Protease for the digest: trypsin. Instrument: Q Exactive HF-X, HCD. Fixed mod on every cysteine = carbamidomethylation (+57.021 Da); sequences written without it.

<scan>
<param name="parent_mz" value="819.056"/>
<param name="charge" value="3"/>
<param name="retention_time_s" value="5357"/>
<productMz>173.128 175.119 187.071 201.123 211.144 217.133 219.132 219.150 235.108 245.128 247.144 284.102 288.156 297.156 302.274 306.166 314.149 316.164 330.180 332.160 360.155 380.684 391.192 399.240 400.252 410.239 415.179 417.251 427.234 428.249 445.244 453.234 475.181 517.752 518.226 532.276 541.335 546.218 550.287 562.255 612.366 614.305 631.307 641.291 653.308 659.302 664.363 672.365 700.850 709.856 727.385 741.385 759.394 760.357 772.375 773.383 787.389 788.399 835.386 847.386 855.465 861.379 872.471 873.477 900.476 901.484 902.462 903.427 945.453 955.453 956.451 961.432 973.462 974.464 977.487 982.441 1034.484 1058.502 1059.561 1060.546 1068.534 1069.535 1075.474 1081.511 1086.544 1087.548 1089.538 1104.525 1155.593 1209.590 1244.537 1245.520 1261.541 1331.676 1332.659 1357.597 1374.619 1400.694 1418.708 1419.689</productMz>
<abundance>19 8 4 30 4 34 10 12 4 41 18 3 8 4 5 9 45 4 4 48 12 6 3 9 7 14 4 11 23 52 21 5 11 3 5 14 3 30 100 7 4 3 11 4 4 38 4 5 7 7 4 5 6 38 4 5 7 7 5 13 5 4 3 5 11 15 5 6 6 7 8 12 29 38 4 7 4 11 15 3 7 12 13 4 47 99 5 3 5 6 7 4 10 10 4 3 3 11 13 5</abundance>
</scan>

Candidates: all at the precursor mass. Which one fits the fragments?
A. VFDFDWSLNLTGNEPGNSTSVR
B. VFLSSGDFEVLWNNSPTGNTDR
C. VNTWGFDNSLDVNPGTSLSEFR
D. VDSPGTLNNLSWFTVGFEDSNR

B
b and y ions that find a matching peak: 3 for A, 14 for B, 1 for C and 2 for D.

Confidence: firm, 99%
Peak identities:
332.16 → y6^2
760.36 → y7
247.14 → b2
1075.47 → y10
847.39 → y8
961.43 → y9
219.15 → a2
1261.54 → y11
175.12 → y1
562.26 → y5
1244.54 → y11-NH3
982.44 → b9
380.68 → y7^2
835.39 → b8-H2O
1081.51 → b10
391.19 → y3
1357.60 → y12-NH3
1374.62 → y12
Probable co-eluting peptide: GEKIPFDDAIPFSLS (2+), giving b2 187.07, y2 219.13, y3 306.17, b4 428.25, y4 453.23, y5 550.29, b6 672.37, b9 973.46, b10 1086.54